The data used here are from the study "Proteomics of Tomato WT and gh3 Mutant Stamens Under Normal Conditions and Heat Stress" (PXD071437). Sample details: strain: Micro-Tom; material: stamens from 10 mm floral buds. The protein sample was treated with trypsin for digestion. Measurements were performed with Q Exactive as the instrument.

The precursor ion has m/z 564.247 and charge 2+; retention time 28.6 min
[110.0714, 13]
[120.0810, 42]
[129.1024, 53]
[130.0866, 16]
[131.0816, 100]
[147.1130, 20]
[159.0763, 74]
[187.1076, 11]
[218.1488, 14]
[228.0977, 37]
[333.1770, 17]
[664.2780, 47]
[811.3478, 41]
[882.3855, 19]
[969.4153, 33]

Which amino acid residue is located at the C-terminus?
Lysine, i.e. K.

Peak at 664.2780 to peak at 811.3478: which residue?
gap=147.0698; residue=phenylalanine (F); residue mass=147.0684

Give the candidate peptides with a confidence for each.
SASAFSEDDAK [very high, 99%]

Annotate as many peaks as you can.
147.11 y1 +K, 218.15 y2 +A, 333.18 y3 +D, 664.28 y6 +SED, 811.35 y7 +F, 882.39 y8 +A, 969.42 y9 +S, 159.08 b2 +SA, 129.10 y1-H2O, 130.09 y1-NH3, 228.10 b3-H2O, 131.08 a2, 120.08 Imm-F

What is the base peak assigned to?
You are looking at a2 at m/z 131.0816, which corresponds to the first 2 residues (SA), charge 1+, minus CO.

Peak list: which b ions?
b2.